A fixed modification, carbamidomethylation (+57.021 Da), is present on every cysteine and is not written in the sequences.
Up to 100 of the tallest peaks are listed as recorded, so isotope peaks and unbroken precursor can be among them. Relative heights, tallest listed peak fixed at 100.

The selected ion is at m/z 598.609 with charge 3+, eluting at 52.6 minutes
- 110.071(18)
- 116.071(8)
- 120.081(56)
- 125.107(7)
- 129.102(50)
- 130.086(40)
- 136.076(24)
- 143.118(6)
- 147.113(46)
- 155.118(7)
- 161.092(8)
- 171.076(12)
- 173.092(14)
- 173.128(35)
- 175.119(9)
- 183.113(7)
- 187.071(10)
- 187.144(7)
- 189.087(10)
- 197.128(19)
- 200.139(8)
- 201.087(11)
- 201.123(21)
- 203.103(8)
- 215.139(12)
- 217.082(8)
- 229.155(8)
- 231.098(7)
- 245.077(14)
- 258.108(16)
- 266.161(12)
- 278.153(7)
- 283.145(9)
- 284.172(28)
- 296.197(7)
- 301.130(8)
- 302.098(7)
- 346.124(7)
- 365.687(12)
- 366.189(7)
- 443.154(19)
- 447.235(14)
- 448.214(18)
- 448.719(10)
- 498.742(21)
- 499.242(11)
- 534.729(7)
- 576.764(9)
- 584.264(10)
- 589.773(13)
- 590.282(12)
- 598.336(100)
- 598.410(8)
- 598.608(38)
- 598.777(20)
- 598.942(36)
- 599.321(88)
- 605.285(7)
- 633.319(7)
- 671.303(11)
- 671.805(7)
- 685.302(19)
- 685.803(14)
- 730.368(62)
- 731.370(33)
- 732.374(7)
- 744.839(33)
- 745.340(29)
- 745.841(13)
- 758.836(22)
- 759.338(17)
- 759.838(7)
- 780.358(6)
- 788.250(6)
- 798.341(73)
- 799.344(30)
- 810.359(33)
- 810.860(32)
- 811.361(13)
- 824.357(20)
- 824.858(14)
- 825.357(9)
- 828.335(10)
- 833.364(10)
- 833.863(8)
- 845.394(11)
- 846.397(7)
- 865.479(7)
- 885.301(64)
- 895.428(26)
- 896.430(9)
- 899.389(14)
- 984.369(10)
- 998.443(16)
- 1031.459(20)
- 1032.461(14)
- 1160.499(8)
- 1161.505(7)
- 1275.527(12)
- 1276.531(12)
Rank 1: FYRDTDTPGRCFMK
Certainty: very high, 99%
Other contenders: -
Calculated mass: 1792.8025 Da | Explained intensity: 35% | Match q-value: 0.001 | Protein: Peripherin-2 (PRPH2, P17810) | Location: 140-153 | Species: Bos taurus
Ions assigned: 147.113: y1, 278.153: y2, 895.428: y7, 448.214: y7²⁺, 498.742: y8²⁺, 798.341: b6, 899.389: b7, 605.285: b10²⁺, 685.302: b11²⁺, 758.836: b12²⁺, 824.357: b13²⁺, 129.102: y1-H2O, 130.086: y1-NH3, 283.145: a2, 598.608: parent³⁺, 120.081: immonium F, 136.076: immonium Y, 448.719: y7²⁺ 13C, 499.242: y8²⁺ 13C, 598.942: parent³⁺ 13C, 685.803: b11²⁺ 13C, 759.338: b12²⁺ 13C, 759.838: b12²⁺ 13C2, 799.344: b6 13C, 824.858: b13²⁺ 13C, 825.357: b13²⁺ 13C2, 896.430: y7 13C

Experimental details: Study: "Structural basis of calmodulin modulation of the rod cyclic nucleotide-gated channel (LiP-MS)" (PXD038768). The sample was prepared from Bos taurus. Limited proteolysis coupled to mass spectrometry (LiP-MS) was used to map structural changes in the rod cyclic nucleotide-gated channel when it binds calmodulin, directly in native bovine rod outer segment membranes. Membrane suspensions were incubated with increasing amounts of calmodulin (0-3 ug) and briefly digested with proteinase K (LiP), or mock-treated with water as trypsin-only controls, in quadruplicates. Sample conditions: material: rod outer segment membranes. The protein sample was treated with trypsin for digestion. The mass spectrometer used was Orbitrap Exploris 480, with HCD as the fragmentation method.